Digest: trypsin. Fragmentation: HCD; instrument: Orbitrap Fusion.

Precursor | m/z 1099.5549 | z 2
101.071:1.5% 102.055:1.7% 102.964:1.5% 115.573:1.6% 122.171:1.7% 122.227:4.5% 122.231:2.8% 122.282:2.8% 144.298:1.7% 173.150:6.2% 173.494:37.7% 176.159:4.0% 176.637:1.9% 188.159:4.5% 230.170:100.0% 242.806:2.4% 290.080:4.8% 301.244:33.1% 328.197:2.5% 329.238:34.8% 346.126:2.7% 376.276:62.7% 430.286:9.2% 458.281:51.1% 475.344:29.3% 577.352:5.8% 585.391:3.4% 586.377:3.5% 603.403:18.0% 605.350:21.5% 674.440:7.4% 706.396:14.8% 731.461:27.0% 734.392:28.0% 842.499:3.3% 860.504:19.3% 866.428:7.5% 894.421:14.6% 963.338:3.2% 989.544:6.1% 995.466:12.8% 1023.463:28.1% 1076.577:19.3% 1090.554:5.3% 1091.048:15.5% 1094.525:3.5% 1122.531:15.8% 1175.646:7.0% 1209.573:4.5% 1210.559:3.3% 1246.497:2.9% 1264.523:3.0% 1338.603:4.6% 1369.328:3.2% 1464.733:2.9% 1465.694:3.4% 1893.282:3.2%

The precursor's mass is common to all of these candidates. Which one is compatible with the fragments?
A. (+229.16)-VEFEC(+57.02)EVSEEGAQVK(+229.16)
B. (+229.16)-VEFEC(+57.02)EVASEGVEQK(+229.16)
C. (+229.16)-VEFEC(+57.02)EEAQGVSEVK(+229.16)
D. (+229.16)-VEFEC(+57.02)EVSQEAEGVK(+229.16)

A - (+229.16)-VEFEC(+57.02)EVSEEGAQVK(+229.16).

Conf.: 99%
Peak identities: y1 at 376.276, y2 at 475.344, y3 at 603.403, y4 at 674.440, y5 at 731.461, y6 at 860.504, y7 at 989.544, y8 at 1076.577, y9 at 1175.646, b1 at 329.238, b2 at 458.281, b3 at 605.350, b4 at 734.392, b5 at 894.421, b6 at 1023.463, b7 at 1122.531, b8 at 1209.573, b9 at 1338.603, y3-H2O at 585.391, y3-NH3 at 586.377, y6-H2O at 842.499, a1 at 301.244, a2 at 430.286, a3 at 577.352, a4 at 706.396, a5 at 866.428, a6 at 995.466, precursor-H2O²⁺ at 1090.554, precursor-NH3²⁺ at 1091.048, int. EC(+57.02) at 290.080, int. SEE at 346.126, imm Q at 101.071, imm E at 102.055, whole tag at 230.170